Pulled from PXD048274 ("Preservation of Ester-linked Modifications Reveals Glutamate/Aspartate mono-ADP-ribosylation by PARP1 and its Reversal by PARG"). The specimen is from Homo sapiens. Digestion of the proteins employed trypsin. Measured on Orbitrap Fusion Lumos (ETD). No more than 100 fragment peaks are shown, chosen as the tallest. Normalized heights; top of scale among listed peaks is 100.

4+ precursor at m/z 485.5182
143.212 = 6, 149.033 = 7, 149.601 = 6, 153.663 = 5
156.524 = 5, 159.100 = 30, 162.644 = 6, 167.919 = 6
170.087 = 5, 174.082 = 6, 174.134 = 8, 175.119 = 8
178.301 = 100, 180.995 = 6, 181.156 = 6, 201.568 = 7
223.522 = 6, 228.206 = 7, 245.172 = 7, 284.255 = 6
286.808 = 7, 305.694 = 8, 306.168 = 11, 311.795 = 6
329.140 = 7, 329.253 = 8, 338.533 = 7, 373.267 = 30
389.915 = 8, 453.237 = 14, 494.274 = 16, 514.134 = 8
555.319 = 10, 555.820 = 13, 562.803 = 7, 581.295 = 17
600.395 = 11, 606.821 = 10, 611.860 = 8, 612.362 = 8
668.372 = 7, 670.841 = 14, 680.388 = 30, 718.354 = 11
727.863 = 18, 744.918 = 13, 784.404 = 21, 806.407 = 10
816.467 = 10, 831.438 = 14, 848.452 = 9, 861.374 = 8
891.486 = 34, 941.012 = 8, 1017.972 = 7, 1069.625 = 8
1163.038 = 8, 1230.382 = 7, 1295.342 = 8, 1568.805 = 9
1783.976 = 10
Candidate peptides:
1. RAKLNESHRLHQFFR - 0.99
Formula: C86H135N31O21 | Taxon: Homo sapiens | Precursor neutral mass: 1938.044 Da | Residues whose order the peaks leave open: E6-S7
Interpreted peaks: 159.100: z1; 174.134: c1; 175.119: y1; 245.172: c2; 306.168: z2; 373.267: c3; 453.237: z3; 494.274: z7²⁺; 555.319: c9²⁺; 555.820: c9²⁺ 13C; 562.803: z8²⁺; 581.295: z4; 600.395: c5; 611.860: c10²⁺; 612.362: c10²⁺ 13C; 670.841: z10²⁺; 680.388: c11²⁺; 718.354: z5; 727.863: z11²⁺; 784.404: z12²⁺; 816.467: c7; 831.438: z6; 848.452: z13²⁺; 891.486: c14²⁺; 1568.805: z12+H